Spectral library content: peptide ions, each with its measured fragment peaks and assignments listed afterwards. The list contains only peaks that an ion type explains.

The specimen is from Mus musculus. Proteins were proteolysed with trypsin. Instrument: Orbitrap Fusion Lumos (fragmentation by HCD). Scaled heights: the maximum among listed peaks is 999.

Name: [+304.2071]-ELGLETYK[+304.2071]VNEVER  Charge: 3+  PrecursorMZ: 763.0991
175.119 999 y1
305.215 388 cleaved tag
403.230 280 y3
406.262 157 a1
434.257 709 b1
532.273 168 y4
547.343 264 b2
604.364 344 b3
646.316 299 y5
712.896 188 y9-NH3++
717.450 234 b4
721.403 414 y9++
745.382 236 y6
771.955 383 b8++
846.494 331 b5
870.976 321 y12++
927.516 530 y13++
1057.083 230 b13++
1441.794 199 y9
1570.835 173 y10
1740.954 269 y12
Match confidence: almost certain, 99%